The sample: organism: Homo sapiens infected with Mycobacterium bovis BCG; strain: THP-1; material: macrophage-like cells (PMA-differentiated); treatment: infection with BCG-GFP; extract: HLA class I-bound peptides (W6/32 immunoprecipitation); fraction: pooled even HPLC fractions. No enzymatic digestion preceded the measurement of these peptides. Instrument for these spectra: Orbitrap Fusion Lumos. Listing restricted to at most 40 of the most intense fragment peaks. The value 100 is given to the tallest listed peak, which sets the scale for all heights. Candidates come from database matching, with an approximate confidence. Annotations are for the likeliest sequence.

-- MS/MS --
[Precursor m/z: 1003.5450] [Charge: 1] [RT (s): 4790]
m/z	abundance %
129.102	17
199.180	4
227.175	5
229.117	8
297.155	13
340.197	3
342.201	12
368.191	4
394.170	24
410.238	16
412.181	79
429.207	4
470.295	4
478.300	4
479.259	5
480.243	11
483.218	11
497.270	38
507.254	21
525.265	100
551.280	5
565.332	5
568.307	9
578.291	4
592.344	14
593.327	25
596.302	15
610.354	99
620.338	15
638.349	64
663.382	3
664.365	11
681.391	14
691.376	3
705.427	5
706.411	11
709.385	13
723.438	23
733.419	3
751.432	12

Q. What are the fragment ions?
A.
199.18  int(LL-CO)
227.18  int(LL)
229.12  int(DL)
297.16  b(3)
342.20  int(DLL)
394.17  b(4)-H2O
412.18  b(4)
470.30  int(KDLL)
497.27  a(5)
507.25  b(5)-H2O
525.27  b(5)
610.35  a(6)
620.34  b(6)-H2O
638.35  b(6)
723.44  a(7)
733.42  b(7)-H2O
751.43  b(7)

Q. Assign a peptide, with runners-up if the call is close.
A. (pyro)-QGKDLLIAY
Confidence: almost certain, 99%

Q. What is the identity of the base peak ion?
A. The peak at m/z 525.265 is the ion b(5), which here means the first 5 residues (QGKDL), charge 1+.

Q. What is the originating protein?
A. Protein disulfide-isomerase A3 (PDIA3, P30101, Homo sapiens), residues 256 to 264.

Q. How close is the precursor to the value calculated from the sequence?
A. Calculation gives m/z 1003.5459, hence an error of -0.9 ppm.

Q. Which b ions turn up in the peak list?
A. b3, b4, b5, b6 and b7.